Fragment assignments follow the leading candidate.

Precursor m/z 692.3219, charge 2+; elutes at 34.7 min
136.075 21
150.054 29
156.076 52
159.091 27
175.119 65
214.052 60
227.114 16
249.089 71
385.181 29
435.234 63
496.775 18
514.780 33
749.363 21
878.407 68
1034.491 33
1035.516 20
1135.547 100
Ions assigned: 175.119 [y1], 435.234 [y3], 749.363 [y5], 878.407 [y6], 1034.491 [y8], 1135.547 [y9], 249.089 [b2], 136.075 [imm(Y)], 159.091 [imm(W)]
First choice: TM(+15.99)TGVEQWPYR
Estimated confidence: 99%
PTMs: oxidation on M2
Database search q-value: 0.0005
Precursor neutral mass: 1382.629 Da
Residues whose order the peaks leave open: T1-M2, G4-V5, Q7-W8, P9-Y10

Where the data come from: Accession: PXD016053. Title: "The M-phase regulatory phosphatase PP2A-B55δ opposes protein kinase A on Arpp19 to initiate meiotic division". Taxon: Xenopus laevis. Proteins were subjected to digestion with trypsin. The spectra were recorded on Q Exactive Plus.